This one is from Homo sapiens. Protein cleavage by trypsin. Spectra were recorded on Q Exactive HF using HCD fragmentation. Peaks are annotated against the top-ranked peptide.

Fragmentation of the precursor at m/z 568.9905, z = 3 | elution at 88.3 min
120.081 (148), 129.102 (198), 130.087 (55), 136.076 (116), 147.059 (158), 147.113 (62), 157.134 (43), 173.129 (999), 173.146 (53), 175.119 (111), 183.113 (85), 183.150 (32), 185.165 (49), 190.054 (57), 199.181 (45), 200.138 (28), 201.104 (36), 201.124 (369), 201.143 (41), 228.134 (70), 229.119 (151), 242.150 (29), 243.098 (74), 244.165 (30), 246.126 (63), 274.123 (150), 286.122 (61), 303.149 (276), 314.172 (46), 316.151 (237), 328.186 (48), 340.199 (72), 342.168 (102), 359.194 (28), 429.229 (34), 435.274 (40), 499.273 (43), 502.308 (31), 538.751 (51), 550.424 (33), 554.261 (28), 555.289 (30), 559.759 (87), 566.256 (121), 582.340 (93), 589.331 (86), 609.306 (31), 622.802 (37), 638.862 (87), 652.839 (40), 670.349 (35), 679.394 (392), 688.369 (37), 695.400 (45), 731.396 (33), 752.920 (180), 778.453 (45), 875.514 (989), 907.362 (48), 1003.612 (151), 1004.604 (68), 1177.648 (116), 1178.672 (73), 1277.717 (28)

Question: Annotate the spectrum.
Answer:
| m/z | ion |
|---|---|
| 120.081 | Imm-F |
| 173.129 | a2 |
| 175.119 | y1 |
| 183.113 | b2-H2O |
| 201.124 | b2 |
| 229.119 | LD internal |
| 246.126 | VC[Propionamide]-CO internal |
| 274.123 | VC[Propionamide] internal |
| 303.149 | C[Propionamide]K internal |
| 316.151 | b3 |
| 328.186 | DIV internal |
| 340.199 | y5^2 |
| 429.229 | b4 |
| 435.274 | y3 |
| 499.273 | VC[Propionamide]KP internal |
| 502.308 | y8^2 |
| 582.340 | y4 |
| 589.331 | y9^2 |
| 638.862 | y10^2 |
| 679.394 | y5 |
| 695.400 | y11^2 |
| 752.920 | y12^2 |
| 778.453 | y6 |
| 875.514 | y7 |
| 1003.612 | y8 |
| 1177.648 | y9 |

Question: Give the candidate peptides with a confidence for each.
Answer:
1. SLDIVC[Propionamide]KPVPFFLR 90%